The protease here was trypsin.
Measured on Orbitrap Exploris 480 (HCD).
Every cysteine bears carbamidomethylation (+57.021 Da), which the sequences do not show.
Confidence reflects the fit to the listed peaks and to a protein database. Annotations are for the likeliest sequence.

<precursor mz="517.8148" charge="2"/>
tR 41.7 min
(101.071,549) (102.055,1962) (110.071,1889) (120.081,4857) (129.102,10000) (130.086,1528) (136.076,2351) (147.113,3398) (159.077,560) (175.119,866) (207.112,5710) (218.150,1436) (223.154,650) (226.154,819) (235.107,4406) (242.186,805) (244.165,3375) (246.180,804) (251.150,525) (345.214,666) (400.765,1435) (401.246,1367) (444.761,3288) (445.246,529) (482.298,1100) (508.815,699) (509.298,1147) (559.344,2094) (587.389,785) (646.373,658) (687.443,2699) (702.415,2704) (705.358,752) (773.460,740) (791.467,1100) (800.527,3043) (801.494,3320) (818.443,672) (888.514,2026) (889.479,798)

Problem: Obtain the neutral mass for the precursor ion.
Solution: Applying (m/z − 1.00728) × 2 yields 1033.615 Da.

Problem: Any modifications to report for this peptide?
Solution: No, none.

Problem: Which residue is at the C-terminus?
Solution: Lysine (K).

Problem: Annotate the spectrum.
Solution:
| m/z | ion |
|---|---|
| 147.113 | y(1) +K |
| 244.165 | y(2) +P |
| 345.214 | y(3) +T |
| 559.344 | y(5) +TI |
| 687.443 | y(6) +K |
| 800.527 | y(7) +L |
| 400.765 | y(7)²⁺ |
| 482.298 | y(8)²⁺ +Y |
| 235.107 | b(2) +AY |
| 791.467 | b(7) |
| 888.514 | b(8) +P |
| 444.761 | b(8)²⁺ |
| 129.102 | y(1)-H2O |
| 130.086 | y(1)-NH3 |
| 226.154 | y(2)-H2O |
| 773.460 | b(7)-H2O |
| 207.112 | a(2) |
| 508.815 | parent-H2O²⁺ |
| 509.298 | parent-NH3²⁺ |
| 242.186 | internal-LK |
| 136.076 | imm(Y) |

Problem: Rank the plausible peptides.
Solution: AYLKTITPK - 99%

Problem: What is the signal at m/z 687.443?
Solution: Identity of m/z 687.443: y(6) - the last 6 residues (KTITPK), charge 1+.